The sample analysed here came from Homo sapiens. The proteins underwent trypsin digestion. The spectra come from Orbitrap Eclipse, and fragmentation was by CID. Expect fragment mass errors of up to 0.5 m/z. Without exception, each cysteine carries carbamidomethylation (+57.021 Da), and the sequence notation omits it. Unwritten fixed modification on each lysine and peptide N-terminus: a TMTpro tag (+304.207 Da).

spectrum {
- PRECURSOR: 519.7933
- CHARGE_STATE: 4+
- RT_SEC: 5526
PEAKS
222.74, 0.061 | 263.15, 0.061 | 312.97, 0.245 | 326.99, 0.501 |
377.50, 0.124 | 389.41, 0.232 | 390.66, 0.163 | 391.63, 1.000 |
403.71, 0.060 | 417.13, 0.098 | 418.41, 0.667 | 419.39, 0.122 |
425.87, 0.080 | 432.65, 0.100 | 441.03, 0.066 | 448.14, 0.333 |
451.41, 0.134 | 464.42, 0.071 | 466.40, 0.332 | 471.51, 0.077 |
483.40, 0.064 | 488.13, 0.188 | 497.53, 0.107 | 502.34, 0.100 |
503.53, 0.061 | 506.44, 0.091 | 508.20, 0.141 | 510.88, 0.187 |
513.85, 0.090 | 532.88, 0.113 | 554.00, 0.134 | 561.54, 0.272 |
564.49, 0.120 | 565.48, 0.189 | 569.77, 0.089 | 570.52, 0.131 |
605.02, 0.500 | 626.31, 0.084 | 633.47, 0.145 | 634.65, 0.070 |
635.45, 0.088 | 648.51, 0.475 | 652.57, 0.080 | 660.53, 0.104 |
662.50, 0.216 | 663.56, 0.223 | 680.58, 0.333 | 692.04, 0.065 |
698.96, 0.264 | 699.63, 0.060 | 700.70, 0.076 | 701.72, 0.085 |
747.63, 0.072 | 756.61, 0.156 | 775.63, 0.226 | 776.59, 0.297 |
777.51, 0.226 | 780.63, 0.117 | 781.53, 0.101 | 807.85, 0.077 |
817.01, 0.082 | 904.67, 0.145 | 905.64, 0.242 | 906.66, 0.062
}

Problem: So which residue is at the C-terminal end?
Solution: That is arginine (R).

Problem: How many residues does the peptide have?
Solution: A total of 15 residues.

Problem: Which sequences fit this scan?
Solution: IFDTSSGHLIQELRR 0.99

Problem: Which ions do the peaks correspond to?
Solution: 222.74 y3 2+, 403.71 y10 3+, 418.41 b1, 419.39 b1 isotope, 464.42 y7 2+, 466.40 y12 3+, 532.88 y8 2+, 554.00 y14 3+, 561.54 y9 2+, 565.48 b2, 605.02 y10 2+, 648.51 y11 2+, 652.57 a3, 662.50 b3-H2O, 680.58 b3, 698.96 y12 2+, 747.63 y13-H2O 2+, 756.61 y13 2+, 817.01 b12 2+